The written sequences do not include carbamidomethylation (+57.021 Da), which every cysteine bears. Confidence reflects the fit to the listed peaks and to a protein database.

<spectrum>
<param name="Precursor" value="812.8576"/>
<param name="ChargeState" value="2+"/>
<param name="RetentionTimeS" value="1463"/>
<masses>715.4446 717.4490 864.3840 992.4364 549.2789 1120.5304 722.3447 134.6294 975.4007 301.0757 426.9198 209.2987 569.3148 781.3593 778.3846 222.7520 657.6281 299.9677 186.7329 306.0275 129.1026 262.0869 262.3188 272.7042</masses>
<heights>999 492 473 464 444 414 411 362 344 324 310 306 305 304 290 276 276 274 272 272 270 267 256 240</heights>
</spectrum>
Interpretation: M[Oxidation]NNEKQAEDCITR (fairly confident, 90%)
Modifications: oxidation on M1
Elemental formula: C62H105N21O26S2
Precursor error: +1.6 ppm
Explained intensity: 28%
From protein: Glutathione S-transferase LANCL1 (LANCL1, O43813)
Precursor neutral mass: 1623.701 Da
Residues whose order the peaks leave open: M1-N2, N3-E4, A7-D9, C10-R13
Peak identities: 864.3840 y7, 992.4364 y8, 549.2789 y4, 1120.5304 y9, 975.4007 y8-NH3, 262.0869 b2

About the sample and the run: Taxon: Homo sapiens. Conditions of this sample: run type: fraction series; material: kidney cortex biopsy, pooled; fraction: gel slice 16. The protease here was trypsin. The experiment used Q Exactive HF as its mass spectrometer.